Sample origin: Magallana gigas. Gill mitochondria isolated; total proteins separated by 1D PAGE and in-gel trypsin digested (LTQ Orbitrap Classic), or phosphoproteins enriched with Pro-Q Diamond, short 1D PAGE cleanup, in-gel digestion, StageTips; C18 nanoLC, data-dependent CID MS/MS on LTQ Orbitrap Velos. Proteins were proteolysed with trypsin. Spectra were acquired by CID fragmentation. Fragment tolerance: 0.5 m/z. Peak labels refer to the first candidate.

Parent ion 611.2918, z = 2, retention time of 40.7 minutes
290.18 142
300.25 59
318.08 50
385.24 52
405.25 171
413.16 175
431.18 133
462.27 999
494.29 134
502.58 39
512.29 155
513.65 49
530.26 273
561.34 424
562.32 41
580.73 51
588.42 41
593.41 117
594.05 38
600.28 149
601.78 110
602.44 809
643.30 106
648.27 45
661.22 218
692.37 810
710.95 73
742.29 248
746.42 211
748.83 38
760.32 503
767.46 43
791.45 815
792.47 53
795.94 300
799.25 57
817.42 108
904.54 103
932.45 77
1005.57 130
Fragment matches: 405.25 [y(3) +DDR]; 462.27 [y(4) +G]; 561.34 [y(5) +V]; 692.37 [y(6) +M]; 791.45 [y(7) +V]; 904.54 [y(8) +I]; 1005.57 [y(9) +T]; 318.08 [b(3) +TDT]; 431.18 [b(4) +I]; 530.26 [b(5) +V]; 661.22 [b(6) +M]; 760.32 [b(7) +V]; 817.42 [b(8) +G]; 932.45 [b(9) +D]; 494.29 [y(9)-H2O^2+]; 300.25 [b(3)-H2O]; 413.16 [b(4)-H2O]; 512.29 [b(5)-H2O]; 643.30 [b(6)-H2O]; 290.18 [y(2) or a(3)]; 602.44 [parent-H2O^2+]; 562.32 [y(5) isotope]; 792.47 [y(7) isotope]
Interpretation: TDTIVMVGDDR, 0.99
Modified residues: none
Theoretical neutral mass: 1220.5707 Da
Bonds covered: 8 of 10
Neutral mass: 1220.569 Da
Order taken from the database: T1-D2, D10-R11